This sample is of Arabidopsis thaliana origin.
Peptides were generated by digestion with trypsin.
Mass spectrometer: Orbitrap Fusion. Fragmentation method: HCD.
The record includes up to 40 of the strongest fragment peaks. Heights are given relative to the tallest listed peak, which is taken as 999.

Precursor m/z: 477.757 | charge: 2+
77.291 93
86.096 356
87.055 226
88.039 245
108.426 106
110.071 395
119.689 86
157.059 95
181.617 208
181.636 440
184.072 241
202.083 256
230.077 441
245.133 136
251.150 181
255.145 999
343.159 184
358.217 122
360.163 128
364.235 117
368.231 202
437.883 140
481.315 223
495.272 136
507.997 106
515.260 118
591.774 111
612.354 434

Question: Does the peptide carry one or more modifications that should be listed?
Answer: No, none to report.

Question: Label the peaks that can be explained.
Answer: imm. L/I (86.10) | a1 (87.06) | imm. D (88.04) | imm. H (110.07) | a2 (202.08) | b2 (230.08) | internal IM (245.13) | internal IH (251.15) | y2 (255.15) | b3 (343.16) | internal IML (358.22) | internal LIH (364.24) | y3 (368.23) | y4 (481.32) | internal MLIH (495.27) | y5 (612.35)

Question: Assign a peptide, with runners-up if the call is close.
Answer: NDIMLIHV
Posterior probability: 0.99

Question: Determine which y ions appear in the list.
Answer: y2, y3, y4 and y5.

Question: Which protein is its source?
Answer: ATP synthase protein YMF19 (YMF19, P93303), residues 143 to 150.

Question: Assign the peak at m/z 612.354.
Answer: The peak at m/z 612.354 is the ion y5, which here means the last 5 residues (MLIHV), charge 1+.

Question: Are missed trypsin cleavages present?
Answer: The peptide contains none.